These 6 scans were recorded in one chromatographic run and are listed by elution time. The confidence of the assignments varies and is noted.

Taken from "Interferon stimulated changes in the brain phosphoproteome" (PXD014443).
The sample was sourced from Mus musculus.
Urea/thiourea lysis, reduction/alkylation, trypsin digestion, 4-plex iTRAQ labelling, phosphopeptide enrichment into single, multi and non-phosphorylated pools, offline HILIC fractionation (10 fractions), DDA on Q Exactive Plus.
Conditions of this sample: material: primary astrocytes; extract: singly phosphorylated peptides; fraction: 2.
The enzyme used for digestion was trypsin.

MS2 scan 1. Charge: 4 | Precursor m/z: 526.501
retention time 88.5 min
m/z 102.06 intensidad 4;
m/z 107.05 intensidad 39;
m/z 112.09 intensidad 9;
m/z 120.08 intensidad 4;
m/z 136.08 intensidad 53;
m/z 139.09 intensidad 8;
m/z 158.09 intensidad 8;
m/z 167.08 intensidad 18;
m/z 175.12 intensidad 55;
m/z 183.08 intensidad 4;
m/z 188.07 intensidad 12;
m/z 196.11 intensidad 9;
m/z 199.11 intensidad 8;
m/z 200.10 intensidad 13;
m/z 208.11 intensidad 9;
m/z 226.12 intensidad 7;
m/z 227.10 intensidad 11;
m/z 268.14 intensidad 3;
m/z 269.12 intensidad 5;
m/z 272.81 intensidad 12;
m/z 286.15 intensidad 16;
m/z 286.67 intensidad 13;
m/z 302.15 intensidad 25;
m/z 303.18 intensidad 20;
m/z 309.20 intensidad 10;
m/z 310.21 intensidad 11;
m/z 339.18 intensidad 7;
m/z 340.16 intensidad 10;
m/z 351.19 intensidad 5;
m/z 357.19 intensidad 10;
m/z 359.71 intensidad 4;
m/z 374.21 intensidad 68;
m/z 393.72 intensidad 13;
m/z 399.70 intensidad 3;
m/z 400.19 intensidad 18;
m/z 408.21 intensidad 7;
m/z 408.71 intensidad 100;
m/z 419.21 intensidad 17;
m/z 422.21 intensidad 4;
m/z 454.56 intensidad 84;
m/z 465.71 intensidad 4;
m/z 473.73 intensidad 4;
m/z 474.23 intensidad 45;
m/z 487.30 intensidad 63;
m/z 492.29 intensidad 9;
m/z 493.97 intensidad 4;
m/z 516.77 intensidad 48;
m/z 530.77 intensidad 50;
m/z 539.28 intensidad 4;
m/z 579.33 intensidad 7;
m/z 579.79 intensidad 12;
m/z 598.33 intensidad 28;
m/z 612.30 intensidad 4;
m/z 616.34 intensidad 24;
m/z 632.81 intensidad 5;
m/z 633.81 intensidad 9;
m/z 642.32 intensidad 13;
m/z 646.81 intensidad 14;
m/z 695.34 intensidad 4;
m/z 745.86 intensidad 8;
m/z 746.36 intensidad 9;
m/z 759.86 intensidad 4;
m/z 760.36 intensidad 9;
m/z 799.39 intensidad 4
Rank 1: (itraq4)-RRDEDMLYS(ph)PELAQR, confident
Chemical formula: C82[13C]3H140N26[15N]O31PS
Calculated monoisotopic mass: 2101.9738 Da
Cleavages seen: 11 of 14
Source protein: WW domain-binding protein 11 (Wbp11, Q923D5)
Order taken from the database: R1-D3, S9-P10
Ion assignments:
m/z 102.06 intensidad 4 immonium E;
m/z 107.05 intensidad 39 none;
m/z 112.09 intensidad 9 immonium R-NH3;
m/z 120.08 intensidad 4 none;
m/z 136.08 intensidad 53 immonium Y;
m/z 139.09 intensidad 8 none;
m/z 158.09 intensidad 8 y1-NH3;
m/z 167.08 intensidad 18 none;
m/z 175.12 intensidad 55 y1;
m/z 183.08 intensidad 4 none;
m/z 188.07 intensidad 12 none;
m/z 196.11 intensidad 9 none;
m/z 199.11 intensidad 8 internal PE-CO;
m/z 200.10 intensidad 13 internal AQ;
m/z 208.11 intensidad 9 none;
m/z 226.12 intensidad 7 none;
m/z 227.10 intensidad 11 internal PE;
m/z 268.14 intensidad 3 none;
m/z 269.12 intensidad 5 none;
m/z 272.81 intensidad 12 b5+++;
m/z 286.15 intensidad 16 y2-NH3;
m/z 286.67 intensidad 13 b3++;
m/z 302.15 intensidad 25 none;
m/z 303.18 intensidad 20 y2;
m/z 309.20 intensidad 10 none;
m/z 310.21 intensidad 11 none;
m/z 339.18 intensidad 7 none;
m/z 340.16 intensidad 10 none;
m/z 351.19 intensidad 5 b4++;
m/z 357.19 intensidad 10 y3-NH3;
m/z 359.71 intensidad 4 none;
m/z 374.21 intensidad 68 y3;
m/z 393.72 intensidad 13 none;
m/z 399.70 intensidad 3 b5-H2O++;
m/z 400.19 intensidad 18 b5-NH3++;
m/z 408.21 intensidad 7 none;
m/z 408.71 intensidad 100 b5++;
m/z 419.21 intensidad 17 none;
m/z 422.21 intensidad 4 none;
m/z 454.56 intensidad 84 none;
m/z 465.71 intensidad 4 b6-NH3++;
m/z 473.73 intensidad 4 none;
m/z 474.23 intensidad 45 b6++;
m/z 487.30 intensidad 63 y4;
m/z 492.29 intensidad 9 none;
m/z 493.97 intensidad 4 none;
m/z 516.77 intensidad 48 none;
m/z 530.77 intensidad 50 b7++;
m/z 539.28 intensidad 4 internal PELAQ;
m/z 579.33 intensidad 7 none;
m/z 579.79 intensidad 12 none;
m/z 598.33 intensidad 28 y5-H2O;
m/z 612.30 intensidad 4 b8++;
m/z 616.34 intensidad 24 y5;
m/z 632.81 intensidad 5 none;
m/z 633.81 intensidad 9 none;
m/z 642.32 intensidad 13 none;
m/z 646.81 intensidad 14 b9-H3PO4++;
m/z 695.34 intensidad 4 b10-H3PO4++;
m/z 745.86 intensidad 8 none;
m/z 746.36 intensidad 9 none;
m/z 759.86 intensidad 4 b11-H3PO4++;
m/z 760.36 intensidad 9 none;
m/z 799.39 intensidad 4 b5-NH3

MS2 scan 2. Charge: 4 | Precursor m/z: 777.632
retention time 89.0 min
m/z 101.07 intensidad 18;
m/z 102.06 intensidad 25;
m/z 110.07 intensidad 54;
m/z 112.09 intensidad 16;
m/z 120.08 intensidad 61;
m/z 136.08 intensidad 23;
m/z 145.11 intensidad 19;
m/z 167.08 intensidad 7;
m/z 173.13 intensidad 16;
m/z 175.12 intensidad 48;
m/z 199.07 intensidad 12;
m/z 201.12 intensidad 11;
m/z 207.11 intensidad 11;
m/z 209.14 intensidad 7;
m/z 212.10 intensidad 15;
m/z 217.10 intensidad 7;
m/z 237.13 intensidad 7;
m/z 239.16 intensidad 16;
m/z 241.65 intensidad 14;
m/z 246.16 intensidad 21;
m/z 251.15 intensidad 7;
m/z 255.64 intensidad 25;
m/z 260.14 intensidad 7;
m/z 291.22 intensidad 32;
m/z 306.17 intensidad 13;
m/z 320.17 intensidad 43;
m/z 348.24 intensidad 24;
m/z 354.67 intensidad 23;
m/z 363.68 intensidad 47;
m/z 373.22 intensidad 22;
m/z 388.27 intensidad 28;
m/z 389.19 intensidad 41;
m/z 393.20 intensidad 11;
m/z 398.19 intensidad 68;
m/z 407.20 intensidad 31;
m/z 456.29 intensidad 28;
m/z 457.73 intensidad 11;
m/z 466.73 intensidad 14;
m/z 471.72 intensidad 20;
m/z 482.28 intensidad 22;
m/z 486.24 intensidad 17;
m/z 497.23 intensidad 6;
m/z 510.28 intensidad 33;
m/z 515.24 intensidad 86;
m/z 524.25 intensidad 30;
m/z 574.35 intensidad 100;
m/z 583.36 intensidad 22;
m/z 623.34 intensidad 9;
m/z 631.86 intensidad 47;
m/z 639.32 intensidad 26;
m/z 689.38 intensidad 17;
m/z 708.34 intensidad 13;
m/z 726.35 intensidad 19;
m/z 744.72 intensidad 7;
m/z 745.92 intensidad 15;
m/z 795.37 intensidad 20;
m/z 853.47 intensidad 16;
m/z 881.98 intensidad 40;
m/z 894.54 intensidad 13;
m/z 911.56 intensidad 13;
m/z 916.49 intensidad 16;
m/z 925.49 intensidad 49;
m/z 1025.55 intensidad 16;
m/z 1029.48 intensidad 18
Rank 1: (itraq4)-DLHESSFSLSGSQIDDHVPK(itraq4)RAS(ph)AR, confident
Chemical formula: C123[13C]6H208N39[15N]2O46P
Calculated monoisotopic mass: 3106.5077 Da
Cleavages seen: 10 of 24
Source protein: Dihydropyrimidinase-related protein 5 (Dpysl5, Q9EQF6)
Order taken from the database: F7-S8, L9-D16, H17-S23
Ion assignments:
m/z 101.07 intensidad 18 immonium Q;
m/z 102.06 intensidad 25 immonium E;
m/z 110.07 intensidad 54 immonium H;
m/z 112.09 intensidad 16 immonium R-NH3;
m/z 120.08 intensidad 61 immonium F;
m/z 136.08 intensidad 23 none;
m/z 145.11 intensidad 19 intact tag;
m/z 167.08 intensidad 7 none;
m/z 173.13 intensidad 16 internal SL-CO;
m/z 175.12 intensidad 48 y1;
m/z 199.07 intensidad 12 none;
m/z 201.12 intensidad 11 internal SL;
m/z 207.11 intensidad 11 none;
m/z 209.14 intensidad 7 internal HV-CO;
m/z 212.10 intensidad 15 none;
m/z 217.10 intensidad 7 none;
m/z 237.13 intensidad 7 internal HV;
m/z 239.16 intensidad 16 none;
m/z 241.65 intensidad 14 none;
m/z 246.16 intensidad 21 y2;
m/z 251.15 intensidad 7 internal LH;
m/z 255.64 intensidad 25 b3++;
m/z 260.14 intensidad 7 b1;
m/z 291.22 intensidad 32 none;
m/z 306.17 intensidad 13 none;
m/z 320.17 intensidad 43 b4++;
m/z 348.24 intensidad 24 none;
m/z 354.67 intensidad 23 b5-H2O++;
m/z 363.68 intensidad 47 b5++;
m/z 373.22 intensidad 22 b2;
m/z 388.27 intensidad 28 none;
m/z 389.19 intensidad 41 none;
m/z 393.20 intensidad 11 none;
m/z 398.19 intensidad 68 b6-H2O++;
m/z 407.20 intensidad 31 b6++;
m/z 456.29 intensidad 28 y7-H3PO4++;
m/z 457.73 intensidad 11 none;
m/z 466.73 intensidad 14 none;
m/z 471.72 intensidad 20 b7-H2O++;
m/z 482.28 intensidad 22 a3;
m/z 486.24 intensidad 17 none;
m/z 497.23 intensidad 6 none;
m/z 510.28 intensidad 33 b3;
m/z 515.24 intensidad 86 b8-H2O++;
m/z 524.25 intensidad 30 b8++;
m/z 574.35 intensidad 100 y9-H3PO4++;
m/z 583.36 intensidad 22 none;
m/z 623.34 intensidad 9 y9++;
m/z 631.86 intensidad 47 y10-H3PO4++;
m/z 639.32 intensidad 26 b4;
m/z 689.38 intensidad 17 y11-H3PO4++;
m/z 708.34 intensidad 13 b5-H2O;
m/z 726.35 intensidad 19 b5;
m/z 744.72 intensidad 7 none;
m/z 745.92 intensidad 15 y12-H3PO4++;
m/z 795.37 intensidad 20 b6-H2O;
m/z 853.47 intensidad 16 y14-H3PO4++;
m/z 881.98 intensidad 40 y15-H3PO4++;
m/z 894.54 intensidad 13 none;
m/z 911.56 intensidad 13 y7-H3PO4;
m/z 916.49 intensidad 16 none;
m/z 925.49 intensidad 49 y16-H3PO4++;
m/z 1025.55 intensidad 16 y18-H3PO4++;
m/z 1029.48 intensidad 18 b8-H2O

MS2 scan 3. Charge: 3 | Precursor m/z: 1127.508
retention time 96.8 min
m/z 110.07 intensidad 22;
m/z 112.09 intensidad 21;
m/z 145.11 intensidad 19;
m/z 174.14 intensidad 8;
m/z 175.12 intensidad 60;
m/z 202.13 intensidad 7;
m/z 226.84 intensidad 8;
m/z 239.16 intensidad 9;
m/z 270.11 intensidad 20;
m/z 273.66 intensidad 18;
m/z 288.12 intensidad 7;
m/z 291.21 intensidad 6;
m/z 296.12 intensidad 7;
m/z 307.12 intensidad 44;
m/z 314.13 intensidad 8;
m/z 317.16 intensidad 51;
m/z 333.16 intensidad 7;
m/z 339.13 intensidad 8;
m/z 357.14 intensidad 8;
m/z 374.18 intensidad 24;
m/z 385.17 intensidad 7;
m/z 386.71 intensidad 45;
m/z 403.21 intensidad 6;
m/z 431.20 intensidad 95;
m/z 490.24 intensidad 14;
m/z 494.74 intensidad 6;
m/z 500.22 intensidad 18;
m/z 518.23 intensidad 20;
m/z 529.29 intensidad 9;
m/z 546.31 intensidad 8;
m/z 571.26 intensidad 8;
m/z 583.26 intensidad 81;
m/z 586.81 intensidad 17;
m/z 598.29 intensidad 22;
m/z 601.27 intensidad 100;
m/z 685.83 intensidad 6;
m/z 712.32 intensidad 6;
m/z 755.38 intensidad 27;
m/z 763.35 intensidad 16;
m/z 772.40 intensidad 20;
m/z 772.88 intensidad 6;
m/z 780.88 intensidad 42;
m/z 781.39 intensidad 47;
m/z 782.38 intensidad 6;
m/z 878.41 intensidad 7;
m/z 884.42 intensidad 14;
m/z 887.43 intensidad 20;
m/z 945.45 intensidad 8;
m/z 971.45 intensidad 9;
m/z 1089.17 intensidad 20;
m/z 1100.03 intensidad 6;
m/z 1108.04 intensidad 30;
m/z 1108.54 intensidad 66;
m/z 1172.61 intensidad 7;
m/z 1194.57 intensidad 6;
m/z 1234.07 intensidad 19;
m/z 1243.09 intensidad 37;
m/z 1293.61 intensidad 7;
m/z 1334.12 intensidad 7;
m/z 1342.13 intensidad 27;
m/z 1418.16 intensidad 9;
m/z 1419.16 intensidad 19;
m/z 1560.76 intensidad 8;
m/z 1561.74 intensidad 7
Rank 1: (itraq4)-GDGGST(ph)PTPGDSLQNPDTASEALSEPESQRR, leaning / (itraq4)-GDGGSTPT(ph)PGDSLQNPDTASEALSEPESQRR, doubtful
Positional isomers that this scan does not fully resolve.
Source protein: Mitoguardin 2 (Miga2, Q8BK03)
Ion assignments under the best match:
m/z 110.07 intensidad 22 none;
m/z 112.09 intensidad 21 immonium R-NH3;
m/z 145.11 intensidad 19 intact tag;
m/z 174.14 intensidad 8 a1;
m/z 175.12 intensidad 60 y1;
m/z 202.13 intensidad 7 b1;
m/z 226.84 intensidad 8 none;
m/z 239.16 intensidad 9 none;
m/z 270.11 intensidad 20 internal PGD;
m/z 273.66 intensidad 18 y4++;
m/z 288.12 intensidad 7 internal DTA;
m/z 291.21 intensidad 6 none;
m/z 296.12 intensidad 7 internal PDT-H2O;
m/z 307.12 intensidad 44 none;
m/z 314.13 intensidad 8 internal PDT;
m/z 317.16 intensidad 51 b2;
m/z 333.16 intensidad 7 none;
m/z 339.13 intensidad 8 none;
m/z 357.14 intensidad 8 internal PGDS;
m/z 374.18 intensidad 24 b3;
m/z 385.17 intensidad 7 internal PDTA;
m/z 386.71 intensidad 45 y6++;
m/z 403.21 intensidad 6 a4;
m/z 431.20 intensidad 95 b4;
m/z 490.24 intensidad 14 a5;
m/z 494.74 intensidad 6 y8++;
m/z 500.22 intensidad 18 b5-H2O;
m/z 518.23 intensidad 20 b5;
m/z 529.29 intensidad 9 y4-NH3;
m/z 546.31 intensidad 8 y4;
m/z 571.26 intensidad 8 none;
m/z 583.26 intensidad 81 none;
m/z 586.81 intensidad 17 y10++;
m/z 598.29 intensidad 22 internal PGDSLQ;
m/z 601.27 intensidad 100 b6-H3PO4;
m/z 685.83 intensidad 6 y12-H2O++;
m/z 712.32 intensidad 6 none;
m/z 755.38 intensidad 27 y6-NH3;
m/z 763.35 intensidad 16 none;
m/z 772.40 intensidad 20 y6;
m/z 772.88 intensidad 6 none;
m/z 780.88 intensidad 42 y14++;
m/z 781.39 intensidad 47 y14++ M+1;
m/z 782.38 intensidad 6 none;
m/z 878.41 intensidad 7 y16-NH3++;
m/z 884.42 intensidad 14 y7-NH3;
m/z 887.43 intensidad 20 none;
m/z 945.45 intensidad 8 none;
m/z 971.45 intensidad 9 y8-NH3;
m/z 1089.17 intensidad 20 none;
m/z 1100.03 intensidad 6 none;
m/z 1108.04 intensidad 30 y20++;
m/z 1108.54 intensidad 66 y20++ M+1;
m/z 1172.61 intensidad 7 y10;
m/z 1194.57 intensidad 6 none;
m/z 1234.07 intensidad 19 y23-NH3++;
m/z 1243.09 intensidad 37 none;
m/z 1293.61 intensidad 7 none;
m/z 1334.12 intensidad 7 none;
m/z 1342.13 intensidad 27 none;
m/z 1418.16 intensidad 9 none;
m/z 1419.16 intensidad 19 none;
m/z 1560.76 intensidad 8 y14;
m/z 1561.74 intensidad 7 none

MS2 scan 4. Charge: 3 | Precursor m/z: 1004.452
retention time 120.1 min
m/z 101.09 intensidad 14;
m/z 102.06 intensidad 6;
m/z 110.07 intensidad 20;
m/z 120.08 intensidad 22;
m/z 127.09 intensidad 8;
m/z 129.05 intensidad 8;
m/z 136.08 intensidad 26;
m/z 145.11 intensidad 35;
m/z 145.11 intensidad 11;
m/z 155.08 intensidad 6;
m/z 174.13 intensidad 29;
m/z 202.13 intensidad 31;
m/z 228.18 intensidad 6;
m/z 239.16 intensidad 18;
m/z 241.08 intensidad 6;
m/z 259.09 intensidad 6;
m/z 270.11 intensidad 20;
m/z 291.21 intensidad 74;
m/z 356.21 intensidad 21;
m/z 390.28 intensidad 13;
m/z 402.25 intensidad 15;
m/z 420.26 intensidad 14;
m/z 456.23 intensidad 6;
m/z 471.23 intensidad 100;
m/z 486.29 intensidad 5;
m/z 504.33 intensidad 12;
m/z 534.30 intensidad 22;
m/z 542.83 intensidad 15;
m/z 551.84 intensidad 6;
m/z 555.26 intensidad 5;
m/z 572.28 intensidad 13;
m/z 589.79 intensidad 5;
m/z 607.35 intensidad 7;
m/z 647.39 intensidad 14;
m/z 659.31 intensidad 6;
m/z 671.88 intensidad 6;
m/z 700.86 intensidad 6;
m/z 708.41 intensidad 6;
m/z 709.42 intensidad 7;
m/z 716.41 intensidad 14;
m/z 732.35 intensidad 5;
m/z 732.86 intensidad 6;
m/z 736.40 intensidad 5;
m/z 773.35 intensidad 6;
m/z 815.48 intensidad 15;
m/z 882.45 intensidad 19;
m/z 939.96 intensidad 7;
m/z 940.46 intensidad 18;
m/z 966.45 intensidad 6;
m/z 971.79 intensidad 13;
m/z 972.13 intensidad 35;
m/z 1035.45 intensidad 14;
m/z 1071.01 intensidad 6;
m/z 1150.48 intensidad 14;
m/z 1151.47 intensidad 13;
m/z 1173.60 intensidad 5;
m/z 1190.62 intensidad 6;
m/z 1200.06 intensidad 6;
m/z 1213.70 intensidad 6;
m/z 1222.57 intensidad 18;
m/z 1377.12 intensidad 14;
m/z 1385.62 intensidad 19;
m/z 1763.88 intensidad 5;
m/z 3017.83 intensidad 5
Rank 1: (itraq4)-GPGDTSNFDDYEEEEIRVS(ph)INEK(itraq4), confident
Chemical formula: C119[13C]6H192N31[15N]2O51P
Calculated monoisotopic mass: 3010.3325 Da
Cleavages seen: 12 of 22
Source protein: cAMP-dependent protein kinase catalytic subunit alpha (Prkaca, P05132)
Order taken from the database: P2-G3, F8-D9, Y11-S19
Ion assignments:
m/z 101.09 intensidad 14 none;
m/z 102.06 intensidad 6 immonium E;
m/z 110.07 intensidad 20 none;
m/z 120.08 intensidad 22 immonium F;
m/z 127.09 intensidad 8 internal PG-CO;
m/z 129.05 intensidad 8 none;
m/z 136.08 intensidad 26 immonium Y;
m/z 145.11 intensidad 35 intact tag;
m/z 145.11 intensidad 11 none;
m/z 155.08 intensidad 6 internal PG;
m/z 174.13 intensidad 29 a1;
m/z 202.13 intensidad 31 b1;
m/z 228.18 intensidad 6 none;
m/z 239.16 intensidad 18 none;
m/z 241.08 intensidad 6 internal EE-H2O;
m/z 259.09 intensidad 6 internal EE;
m/z 270.11 intensidad 20 internal PGD;
m/z 291.21 intensidad 74 y1;
m/z 356.21 intensidad 21 b3;
m/z 390.28 intensidad 13 none;
m/z 402.25 intensidad 15 y2-H2O;
m/z 420.26 intensidad 14 y2;
m/z 456.23 intensidad 6 none;
m/z 471.23 intensidad 100 b4;
m/z 486.29 intensidad 5 y7-H3PO4++;
m/z 504.33 intensidad 12 none;
m/z 534.30 intensidad 22 y3;
m/z 542.83 intensidad 15 y8-H3PO4++;
m/z 551.84 intensidad 6 none;
m/z 555.26 intensidad 5 none;
m/z 572.28 intensidad 13 b5;
m/z 589.79 intensidad 5 none;
m/z 607.35 intensidad 7 y9-H3PO4++;
m/z 647.39 intensidad 14 y4;
m/z 659.31 intensidad 6 b6;
m/z 671.88 intensidad 6 y10-H3PO4++;
m/z 700.86 intensidad 6 none;
m/z 708.41 intensidad 6 none;
m/z 709.42 intensidad 7 none;
m/z 716.41 intensidad 14 y5-H3PO4;
m/z 732.35 intensidad 5 none;
m/z 732.86 intensidad 6 none;
m/z 736.40 intensidad 5 y11-H3PO4++;
m/z 773.35 intensidad 6 b7;
m/z 815.48 intensidad 15 y6-H3PO4;
m/z 882.45 intensidad 19 y13-H3PO4++;
m/z 939.96 intensidad 7 y14-H3PO4++;
m/z 940.46 intensidad 18 none;
m/z 966.45 intensidad 6 none;
m/z 971.79 intensidad 13 precursor-H3PO4+++;
m/z 972.13 intensidad 35 precursor-H3PO4+++ M+1;
m/z 1035.45 intensidad 14 b9;
m/z 1071.01 intensidad 6 y16-H3PO4++;
m/z 1150.48 intensidad 14 b10;
m/z 1151.47 intensidad 13 none;
m/z 1173.60 intensidad 5 none;
m/z 1190.62 intensidad 6 none;
m/z 1200.06 intensidad 6 none;
m/z 1213.70 intensidad 6 y9-H3PO4;
m/z 1222.57 intensidad 18 none;
m/z 1377.12 intensidad 14 none;
m/z 1385.62 intensidad 19 none;
m/z 1763.88 intensidad 5 y13-H3PO4;
m/z 3017.83 intensidad 5 none

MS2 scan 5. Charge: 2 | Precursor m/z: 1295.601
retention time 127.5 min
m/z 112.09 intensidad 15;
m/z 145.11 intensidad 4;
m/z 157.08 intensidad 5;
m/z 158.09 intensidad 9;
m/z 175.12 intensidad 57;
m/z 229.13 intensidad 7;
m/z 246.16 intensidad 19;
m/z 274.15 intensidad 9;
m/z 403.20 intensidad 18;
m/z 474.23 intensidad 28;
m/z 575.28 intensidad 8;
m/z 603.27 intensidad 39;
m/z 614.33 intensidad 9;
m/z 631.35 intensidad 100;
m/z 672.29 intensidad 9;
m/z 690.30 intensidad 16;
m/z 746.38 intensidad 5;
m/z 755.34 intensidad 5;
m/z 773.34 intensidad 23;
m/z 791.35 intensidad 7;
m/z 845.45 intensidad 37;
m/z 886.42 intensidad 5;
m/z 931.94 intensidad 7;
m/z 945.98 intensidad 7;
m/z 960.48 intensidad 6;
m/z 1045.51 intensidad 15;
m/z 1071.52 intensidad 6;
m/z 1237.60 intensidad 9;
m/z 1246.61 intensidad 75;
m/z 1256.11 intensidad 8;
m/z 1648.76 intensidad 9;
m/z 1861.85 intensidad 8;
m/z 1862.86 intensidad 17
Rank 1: (itraq4)-EEAESTLQS(ph)FRQDVDNASLAR, fairly confident
Chemical formula: C101[13C]3H169N31[15N]O43P
Calculated monoisotopic mass: 2589.1830 Da
Cleavages seen: 12 of 20
Source protein: Vimentin (Vim, P20152)
Order taken from the database: L7-Q12, N16-L19
Ion assignments:
m/z 112.09 intensidad 15 immonium R-NH3;
m/z 145.11 intensidad 4 intact tag;
m/z 157.08 intensidad 5 none;
m/z 158.09 intensidad 9 y1-NH3;
m/z 175.12 intensidad 57 y1;
m/z 229.13 intensidad 7 y2-NH3;
m/z 246.16 intensidad 19 y2;
m/z 274.15 intensidad 9 b1;
m/z 403.20 intensidad 18 b2;
m/z 474.23 intensidad 28 b3;
m/z 575.28 intensidad 8 a4;
m/z 603.27 intensidad 39 b4;
m/z 614.33 intensidad 9 y6-NH3;
m/z 631.35 intensidad 100 y6;
m/z 672.29 intensidad 9 b5-H2O;
m/z 690.30 intensidad 16 b5;
m/z 746.38 intensidad 5 y7;
m/z 755.34 intensidad 5 none;
m/z 773.34 intensidad 23 b6-H2O;
m/z 791.35 intensidad 7 b6;
m/z 845.45 intensidad 37 y8;
m/z 886.42 intensidad 5 b7-H2O;
m/z 931.94 intensidad 7 none;
m/z 945.98 intensidad 7 none;
m/z 960.48 intensidad 6 y9;
m/z 1045.51 intensidad 15 y19-H3PO4++;
m/z 1071.52 intensidad 6 y10-NH3;
m/z 1237.60 intensidad 9 none;
m/z 1246.61 intensidad 75 precursor-H3PO4++;
m/z 1256.11 intensidad 8 none;
m/z 1648.76 intensidad 9 none;
m/z 1861.85 intensidad 8 none;
m/z 1862.86 intensidad 17 none

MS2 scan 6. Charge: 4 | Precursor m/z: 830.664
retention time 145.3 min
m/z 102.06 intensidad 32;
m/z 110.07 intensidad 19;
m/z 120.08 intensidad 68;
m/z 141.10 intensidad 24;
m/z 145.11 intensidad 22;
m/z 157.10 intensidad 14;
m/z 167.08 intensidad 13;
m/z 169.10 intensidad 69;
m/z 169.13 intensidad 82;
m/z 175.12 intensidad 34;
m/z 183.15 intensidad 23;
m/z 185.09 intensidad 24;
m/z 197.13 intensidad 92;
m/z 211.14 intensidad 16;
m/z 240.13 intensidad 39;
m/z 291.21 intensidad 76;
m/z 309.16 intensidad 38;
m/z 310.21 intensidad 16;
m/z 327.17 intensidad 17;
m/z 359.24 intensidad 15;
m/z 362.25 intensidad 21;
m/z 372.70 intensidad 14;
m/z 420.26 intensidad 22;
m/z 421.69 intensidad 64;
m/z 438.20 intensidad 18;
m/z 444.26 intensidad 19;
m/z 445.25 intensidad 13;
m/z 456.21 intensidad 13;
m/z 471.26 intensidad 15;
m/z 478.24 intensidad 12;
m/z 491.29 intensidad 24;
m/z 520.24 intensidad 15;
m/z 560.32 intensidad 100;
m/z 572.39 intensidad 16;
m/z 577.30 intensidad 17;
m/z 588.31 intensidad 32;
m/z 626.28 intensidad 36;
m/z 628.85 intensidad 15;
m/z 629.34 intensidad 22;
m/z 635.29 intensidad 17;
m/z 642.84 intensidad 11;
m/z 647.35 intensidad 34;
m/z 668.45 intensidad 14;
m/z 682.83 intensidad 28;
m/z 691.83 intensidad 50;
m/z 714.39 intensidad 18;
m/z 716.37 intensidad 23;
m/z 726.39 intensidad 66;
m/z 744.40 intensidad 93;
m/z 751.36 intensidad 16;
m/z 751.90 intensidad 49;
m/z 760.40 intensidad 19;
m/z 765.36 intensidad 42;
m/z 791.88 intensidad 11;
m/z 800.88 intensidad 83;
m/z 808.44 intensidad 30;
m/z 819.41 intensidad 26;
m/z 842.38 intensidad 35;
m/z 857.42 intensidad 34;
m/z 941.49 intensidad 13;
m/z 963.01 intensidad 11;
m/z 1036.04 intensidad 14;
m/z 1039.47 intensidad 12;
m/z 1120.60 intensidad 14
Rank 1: (itraq4)-RRGSGS(ph)VDETLFALPAASEPVIPSS(ph)AEK(itraq4), tentative / (itraq4)-RRGS(ph)GSVDETLFALPAASEPVIPSS(ph)AEK(itraq4), doubtful / (itraq4)-RRGSGS(ph)VDETLFALPAASEPVIPS(ph)SAEK(itraq4), doubtful
Positional isomers that this scan does not fully resolve.
Source protein: Reticulon-4 (Rtn4, Q99P72)
Ion assignments under the best match:
m/z 102.06 intensidad 32 immonium E;
m/z 110.07 intensidad 19 none;
m/z 120.08 intensidad 68 immonium F;
m/z 141.10 intensidad 24 internal PA-CO;
m/z 145.11 intensidad 22 intact tag;
m/z 157.10 intensidad 14 internal PS-CO;
m/z 167.08 intensidad 13 internal PS-H2O;
m/z 169.10 intensidad 69 internal PA;
m/z 169.13 intensidad 82 internal PV-CO;
m/z 175.12 intensidad 34 none;
m/z 183.15 intensidad 23 internal LP-CO;
m/z 185.09 intensidad 24 internal PS;
m/z 197.13 intensidad 92 internal PV;
m/z 211.14 intensidad 16 internal LP;
m/z 240.13 intensidad 39 internal PAA;
m/z 291.21 intensidad 76 y1;
m/z 309.16 intensidad 38 none;
m/z 310.21 intensidad 16 internal PVI;
m/z 327.17 intensidad 17 internal PAAS;
m/z 359.24 intensidad 15 none;
m/z 362.25 intensidad 21 none;
m/z 372.70 intensidad 14 y6-H3PO4++;
m/z 420.26 intensidad 22 y2;
m/z 421.69 intensidad 64 y6++;
m/z 438.20 intensidad 18 none;
m/z 444.26 intensidad 19 none;
m/z 445.25 intensidad 13 none;
m/z 456.21 intensidad 13 internal PAASE;
m/z 471.26 intensidad 15 b8-H3PO4++;
m/z 478.24 intensidad 12 y7++;
m/z 491.29 intensidad 24 y3;
m/z 520.24 intensidad 15 b8++;
m/z 560.32 intensidad 100 y4-H3PO4;
m/z 572.39 intensidad 16 none;
m/z 577.30 intensidad 17 none;
m/z 588.31 intensidad 32 none;
m/z 626.28 intensidad 36 b10-H2O++;
m/z 628.85 intensidad 15 none;
m/z 629.34 intensidad 22 none;
m/z 635.29 intensidad 17 b10++;
m/z 642.84 intensidad 11 b11-H3PO4++;
m/z 647.35 intensidad 34 y5-H3PO4;
m/z 668.45 intensidad 14 none;
m/z 682.83 intensidad 28 b11-H2O++;
m/z 691.83 intensidad 50 b11++;
m/z 714.39 intensidad 18 none;
m/z 716.37 intensidad 23 b12-H3PO4++;
m/z 726.39 intensidad 66 none;
m/z 744.40 intensidad 93 y6-H3PO4;
m/z 751.36 intensidad 16 none;
m/z 751.90 intensidad 49 b13-H3PO4++;
m/z 760.40 intensidad 19 none;
m/z 765.36 intensidad 42 b12++;
m/z 791.88 intensidad 11 b13-H2O++;
m/z 800.88 intensidad 83 b13++;
m/z 808.44 intensidad 30 b14-H3PO4++;
m/z 819.41 intensidad 26 none;
m/z 842.38 intensidad 35 y6;
m/z 857.42 intensidad 34 b14++;
m/z 941.49 intensidad 13 none;
m/z 963.01 intensidad 11 none;
m/z 1036.04 intensidad 14 b19-H3PO4++;
m/z 1039.47 intensidad 12 b8;
m/z 1120.60 intensidad 14 none